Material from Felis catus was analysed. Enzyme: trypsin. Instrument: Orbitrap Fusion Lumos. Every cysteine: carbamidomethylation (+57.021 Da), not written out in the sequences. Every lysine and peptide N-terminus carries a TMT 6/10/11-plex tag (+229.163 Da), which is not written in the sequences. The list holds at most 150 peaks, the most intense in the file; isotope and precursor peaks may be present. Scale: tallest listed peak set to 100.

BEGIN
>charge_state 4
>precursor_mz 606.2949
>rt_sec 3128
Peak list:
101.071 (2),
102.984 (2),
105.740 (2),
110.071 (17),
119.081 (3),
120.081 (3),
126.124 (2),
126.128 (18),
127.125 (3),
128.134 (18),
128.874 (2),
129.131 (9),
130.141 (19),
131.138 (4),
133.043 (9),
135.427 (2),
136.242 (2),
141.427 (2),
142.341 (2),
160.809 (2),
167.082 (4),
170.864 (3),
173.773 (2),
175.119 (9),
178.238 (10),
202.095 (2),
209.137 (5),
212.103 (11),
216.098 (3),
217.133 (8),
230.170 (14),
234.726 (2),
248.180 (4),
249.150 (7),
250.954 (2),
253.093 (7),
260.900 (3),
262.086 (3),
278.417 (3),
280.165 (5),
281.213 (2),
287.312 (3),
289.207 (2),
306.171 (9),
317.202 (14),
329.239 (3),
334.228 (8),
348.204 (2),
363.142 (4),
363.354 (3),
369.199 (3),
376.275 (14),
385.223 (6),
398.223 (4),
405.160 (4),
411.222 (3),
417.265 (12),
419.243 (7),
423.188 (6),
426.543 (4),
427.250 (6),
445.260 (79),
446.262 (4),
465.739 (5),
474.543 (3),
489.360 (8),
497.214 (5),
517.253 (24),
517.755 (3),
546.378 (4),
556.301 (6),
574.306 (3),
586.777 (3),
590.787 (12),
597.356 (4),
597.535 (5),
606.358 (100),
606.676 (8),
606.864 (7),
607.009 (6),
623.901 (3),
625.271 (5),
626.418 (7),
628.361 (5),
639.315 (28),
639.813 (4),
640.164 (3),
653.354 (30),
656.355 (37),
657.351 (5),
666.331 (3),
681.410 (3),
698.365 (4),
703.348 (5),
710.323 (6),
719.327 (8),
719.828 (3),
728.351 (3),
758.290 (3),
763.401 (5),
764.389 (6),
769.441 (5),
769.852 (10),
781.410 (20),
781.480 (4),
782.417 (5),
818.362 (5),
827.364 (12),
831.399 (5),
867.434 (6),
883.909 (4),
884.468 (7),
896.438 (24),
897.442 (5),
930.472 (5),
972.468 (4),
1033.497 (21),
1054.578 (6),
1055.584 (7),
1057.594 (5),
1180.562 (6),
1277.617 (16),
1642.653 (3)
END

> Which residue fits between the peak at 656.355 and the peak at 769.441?
Taking the difference yields 113.086, in agreement with leucine or isoleucine (L/I), residue mass 113.084.

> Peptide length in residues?
The peptide has 18 residues.

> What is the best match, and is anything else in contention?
{"SQPNLDTCPFHDQPHLMR": "99%"}

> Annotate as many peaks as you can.
y1 = 175.119, y3 = 419.243, y4 = 556.301, y5 = 653.354, y6 = 781.410, y7 = 896.438, y8 = 1033.497, y8++ = 517.253, y9 = 1180.562, y9++ = 590.787, y10 = 1277.617, y10++ = 639.315, y10+++ = 426.543, y11++ = 719.327, y12++ = 769.852, y13++ = 827.364, y14++ = 883.909, b1 = 317.202, b2 = 445.260, b4 = 656.355, b5 = 769.441, b6 = 884.468, y6-NH3 = 764.389, y11-H2O++ = 710.323, y13-H2O++ = 818.362, b2-H2O = 427.250, b6-NH3 = 867.434, a1 = 289.207, a2 = 417.265, a4 = 628.361, int(PN) = 212.103, int(HD) = 253.093, int(TC) = 262.086, int(PHL) = 348.204, int(CPF) = 405.160, int(PFHD) = 497.214, int(PFHDQ) = 625.271, imm. Q = 101.071, imm. H = 110.071, imm. F = 120.081, imm. C(cam) = 133.043, tag ion = 230.170, reporter ion = 126.124, reporter ion = 126.128, reporter ion = 127.125, reporter ion = 128.134, reporter ion = 129.131, reporter ion = 130.141, reporter ion = 131.138, b2 isotope = 446.262, y8++ isotope = 517.755, y10++ isotope = 639.813, y11++ isotope = 719.828, y6 isotope = 782.417, y7 isotope = 897.442

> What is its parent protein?
Cystatin C (CST3, D5MTH1), residues 103 to 120.